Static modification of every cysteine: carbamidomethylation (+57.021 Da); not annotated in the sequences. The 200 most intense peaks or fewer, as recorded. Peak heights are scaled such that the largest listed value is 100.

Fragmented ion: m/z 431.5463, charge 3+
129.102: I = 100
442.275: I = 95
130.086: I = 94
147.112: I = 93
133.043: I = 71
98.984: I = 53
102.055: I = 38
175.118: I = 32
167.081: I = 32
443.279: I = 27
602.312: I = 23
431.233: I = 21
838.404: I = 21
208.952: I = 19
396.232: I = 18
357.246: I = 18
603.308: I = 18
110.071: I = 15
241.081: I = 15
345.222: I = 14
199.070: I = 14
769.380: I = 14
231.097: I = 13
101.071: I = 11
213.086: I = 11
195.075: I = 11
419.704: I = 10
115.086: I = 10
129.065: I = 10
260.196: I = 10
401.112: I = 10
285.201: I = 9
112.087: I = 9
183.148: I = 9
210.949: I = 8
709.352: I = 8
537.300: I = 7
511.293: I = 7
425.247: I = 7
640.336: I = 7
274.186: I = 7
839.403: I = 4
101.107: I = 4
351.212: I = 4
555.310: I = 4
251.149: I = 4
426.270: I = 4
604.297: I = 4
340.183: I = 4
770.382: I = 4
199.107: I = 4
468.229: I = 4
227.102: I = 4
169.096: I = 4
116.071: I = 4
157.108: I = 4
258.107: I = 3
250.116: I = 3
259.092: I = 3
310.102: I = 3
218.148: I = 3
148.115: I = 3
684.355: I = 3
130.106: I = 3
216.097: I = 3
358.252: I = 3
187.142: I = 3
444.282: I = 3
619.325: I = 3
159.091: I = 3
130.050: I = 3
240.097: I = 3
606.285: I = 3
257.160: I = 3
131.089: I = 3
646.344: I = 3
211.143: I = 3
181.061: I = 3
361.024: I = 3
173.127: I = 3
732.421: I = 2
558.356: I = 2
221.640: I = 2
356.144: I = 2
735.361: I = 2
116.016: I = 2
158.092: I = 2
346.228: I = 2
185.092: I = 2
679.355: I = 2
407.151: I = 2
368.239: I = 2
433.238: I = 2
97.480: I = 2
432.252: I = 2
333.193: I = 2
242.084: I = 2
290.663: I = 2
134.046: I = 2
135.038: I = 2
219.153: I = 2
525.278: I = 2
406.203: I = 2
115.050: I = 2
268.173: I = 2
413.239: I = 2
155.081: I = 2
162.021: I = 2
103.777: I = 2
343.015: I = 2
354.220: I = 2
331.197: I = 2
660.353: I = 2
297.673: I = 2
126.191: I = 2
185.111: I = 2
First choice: RKPEEES[+79.9663]PLK - 0.99
Mods: phosphorylation on S7
Chemical formula: C52H90N15O21P
Theoretical neutral mass: 1291.6173 Da
Mass error: -0.2 ppm
Measured neutral mass: 1291.617 Da
Order taken from the database: R1-K2, P3-E4
Assignments:
101.11: immonium K
102.06: immonium E
112.09: immonium R-NH3
129.10: y(1)-H2O
130.09: y(1)-NH3
130.11: y(1)-H2O iso1
131.09: y(1)-NH3 iso1
147.11: y(1)
148.12: y(1) iso1
260.20: y(2)
268.17: b(2)-NH3
285.20: b(2)
356.14: int. PEE
357.25: y(3)
358.25: y(3) iso1
419.70: b(7)-H3PO4++
426.27: y(4)-H3PO4
468.23: b(8)-H3PO4++
511.29: b(4)
555.31: y(5)-H3PO4
640.34: b(5)
684.36: y(6)-H3PO4
769.38: b(6)
770.38: b(6) iso1
838.40: b(7)-H3PO4
839.40: b(7)-H3PO4 iso1

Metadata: Source species: Xenopus tropicalis. The sample: material: embryos; time: stage 24; genotype: emc1 knockdown (morpholino); treatment: emc1 morpholino. MS instrument: Q Exactive.